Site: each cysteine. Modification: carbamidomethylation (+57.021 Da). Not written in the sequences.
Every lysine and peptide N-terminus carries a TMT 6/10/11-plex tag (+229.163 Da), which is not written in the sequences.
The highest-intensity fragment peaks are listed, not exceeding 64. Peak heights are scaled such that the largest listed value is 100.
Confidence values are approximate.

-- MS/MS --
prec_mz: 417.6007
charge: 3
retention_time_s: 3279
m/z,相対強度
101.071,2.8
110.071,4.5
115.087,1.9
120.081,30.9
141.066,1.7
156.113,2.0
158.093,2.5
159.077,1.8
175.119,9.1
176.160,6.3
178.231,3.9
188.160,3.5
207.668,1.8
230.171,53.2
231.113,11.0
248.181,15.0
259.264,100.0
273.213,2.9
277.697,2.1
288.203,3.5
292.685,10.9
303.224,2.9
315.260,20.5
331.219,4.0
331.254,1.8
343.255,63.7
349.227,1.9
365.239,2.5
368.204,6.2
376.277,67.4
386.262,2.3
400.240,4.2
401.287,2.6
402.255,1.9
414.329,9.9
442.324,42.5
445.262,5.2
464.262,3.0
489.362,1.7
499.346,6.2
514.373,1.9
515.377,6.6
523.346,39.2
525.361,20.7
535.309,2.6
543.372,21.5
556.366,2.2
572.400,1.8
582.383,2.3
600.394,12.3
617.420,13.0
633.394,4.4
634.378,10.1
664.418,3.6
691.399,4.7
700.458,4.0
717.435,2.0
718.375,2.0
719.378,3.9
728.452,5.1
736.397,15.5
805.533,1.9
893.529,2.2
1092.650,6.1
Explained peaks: y1 +K = 376.28 | y2 +F = 523.35 | b1 +L = 343.26 | b2 +V = 442.32 | b3 +T = 543.37 | b4 +G = 600.39 | b5 +Q = 728.45 | y3-H2O = 633.39 | y3-NH3 = 634.38 | y4-NH3 = 691.40 | b3-H2O = 525.36 | b4-H2O = 582.38 | a1 = 315.26 | a2 = 414.33 | a3 = 515.38 | a4 = 572.40 | a5 = 700.46 | int TG-H2O = 141.07 | int TG = 159.08 | Q immonium = 101.07 | F immonium = 120.08 | cleaved tag = 230.17
Peptide candidates:
#1 LVTGQFK	99%
Molecular formula: C53[13C]8H101N11[15N]2O14; Calculated mass: 1249.7800 Da; Backbone bonds with an ion: 6 of 6; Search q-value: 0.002; From protein: Regulator of sigma-W protease RasP (rasP, O31754); Position in protein: 318-324; Species: Bacillus subtilis; Precursor neutral mass: 1249.780 Da

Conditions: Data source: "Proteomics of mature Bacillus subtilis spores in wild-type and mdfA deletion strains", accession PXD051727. Organism of origin: Bacillus subtilis PY79. Experimental condition: strain: PY79; material: mature spores; extract: high pH reversed-phase peptide fraction; fraction: 7. Digestion enzyme: trypsin. Spectra from Orbitrap Fusion.